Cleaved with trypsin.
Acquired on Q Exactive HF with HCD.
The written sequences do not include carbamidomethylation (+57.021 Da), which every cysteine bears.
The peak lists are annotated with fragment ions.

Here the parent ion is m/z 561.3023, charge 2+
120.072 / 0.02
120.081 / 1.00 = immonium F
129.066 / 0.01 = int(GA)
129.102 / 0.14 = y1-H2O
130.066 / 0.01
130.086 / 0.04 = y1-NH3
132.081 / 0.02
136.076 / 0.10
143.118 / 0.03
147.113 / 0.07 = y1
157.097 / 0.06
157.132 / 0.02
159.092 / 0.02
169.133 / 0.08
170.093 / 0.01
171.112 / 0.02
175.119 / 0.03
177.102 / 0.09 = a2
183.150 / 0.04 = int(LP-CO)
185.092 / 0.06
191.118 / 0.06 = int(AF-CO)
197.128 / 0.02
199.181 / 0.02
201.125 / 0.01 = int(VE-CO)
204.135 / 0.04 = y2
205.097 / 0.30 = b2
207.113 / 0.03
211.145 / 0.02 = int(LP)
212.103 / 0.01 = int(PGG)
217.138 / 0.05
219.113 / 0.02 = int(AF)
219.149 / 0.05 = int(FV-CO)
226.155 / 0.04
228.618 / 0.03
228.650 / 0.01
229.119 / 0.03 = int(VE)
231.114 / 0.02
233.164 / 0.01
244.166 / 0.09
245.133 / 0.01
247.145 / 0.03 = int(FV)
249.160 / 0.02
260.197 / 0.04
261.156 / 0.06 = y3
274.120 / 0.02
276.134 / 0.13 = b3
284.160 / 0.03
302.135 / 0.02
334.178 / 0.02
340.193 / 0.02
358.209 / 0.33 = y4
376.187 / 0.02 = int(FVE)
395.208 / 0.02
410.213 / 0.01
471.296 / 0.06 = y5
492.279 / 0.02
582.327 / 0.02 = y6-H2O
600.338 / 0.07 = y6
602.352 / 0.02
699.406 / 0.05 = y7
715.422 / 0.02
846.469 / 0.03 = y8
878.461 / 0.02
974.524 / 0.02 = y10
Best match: FGAFVELPGGK
Probability: 0.99
Could also be: none in contention
Modifications: none; Formula: C54H80N12O14; Theoretical neutral mass: 1120.5917 Da; Order taken from the database: none